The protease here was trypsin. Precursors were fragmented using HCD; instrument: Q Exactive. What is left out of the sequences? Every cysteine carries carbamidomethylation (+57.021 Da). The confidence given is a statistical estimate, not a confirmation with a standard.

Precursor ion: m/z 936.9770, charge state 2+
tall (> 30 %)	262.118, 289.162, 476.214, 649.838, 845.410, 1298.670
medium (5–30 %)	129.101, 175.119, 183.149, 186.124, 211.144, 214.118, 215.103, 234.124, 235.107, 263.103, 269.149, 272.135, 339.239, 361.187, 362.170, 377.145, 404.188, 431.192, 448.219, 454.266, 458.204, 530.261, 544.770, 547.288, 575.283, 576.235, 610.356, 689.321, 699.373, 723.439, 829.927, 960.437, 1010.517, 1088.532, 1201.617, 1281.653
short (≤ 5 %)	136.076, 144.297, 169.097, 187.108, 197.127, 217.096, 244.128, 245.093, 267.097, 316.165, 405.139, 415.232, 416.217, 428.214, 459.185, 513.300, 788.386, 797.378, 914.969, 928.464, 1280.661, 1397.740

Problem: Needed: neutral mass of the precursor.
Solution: The calculation (m/z − 1.00728) × 2 returns 1871.939 Da.

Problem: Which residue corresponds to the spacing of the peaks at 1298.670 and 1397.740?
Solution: Subtraction gives 99.070, which matches the residue mass of valine (V) (99.068).

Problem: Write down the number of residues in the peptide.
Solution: It has 17 residues.

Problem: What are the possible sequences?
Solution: VDFNVPIKDGVIGDDNR (prob. 99%)

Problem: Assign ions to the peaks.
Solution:
m/z 175.119: y1
m/z 183.149: internal-PI-CO
m/z 186.124: internal-NV-CO
m/z 187.108: a2
m/z 197.127: internal-VP
m/z 211.144: internal-PI
m/z 214.118: internal-NV
m/z 215.103: b2
m/z 234.124: internal-FN-CO
m/z 235.107: internal-DF-CO
m/z 244.128: internal-KD
m/z 262.118: internal-FN
m/z 263.103: internal-DF
m/z 272.135: y2-NH3
m/z 289.162: y2
m/z 339.239: internal-PIK
m/z 361.187: internal-FNV
m/z 362.170: b3
m/z 377.145: internal-DFN
m/z 404.188: y3
m/z 448.219: a4
m/z 454.266: internal-PIKD
m/z 458.204: b4-H2O
m/z 459.185: b4-NH3
m/z 476.214: b4
m/z 544.770: y10++
m/z 547.288: a5
m/z 575.283: b5
m/z 576.235: y5
m/z 610.356: internal-PIKDGV
m/z 649.838: y12++
m/z 689.321: y6
m/z 699.373: y13++
m/z 788.386: y7
m/z 829.927: y15++
m/z 845.410: y8
m/z 928.464: precursor-NH3++
m/z 960.437: y9
m/z 1088.532: y10
m/z 1201.617: y11
m/z 1280.661: y12-H2O
m/z 1281.653: y12-NH3
m/z 1298.670: y12
m/z 1397.740: y13

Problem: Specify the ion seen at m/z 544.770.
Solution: Ion y10++ is the peak at m/z 544.770: the last 10 residues (KDGVIGDDNR), charge 2+.

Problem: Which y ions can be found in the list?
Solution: y1, y2, y3, y5, y6, y7, y8, y9, y10, y11, y12, y13 and y15.

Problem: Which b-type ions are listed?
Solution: b2, b3, b4 and b5.

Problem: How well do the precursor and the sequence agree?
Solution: Against the calculated m/z of 936.9761, the error is +0.9 ppm.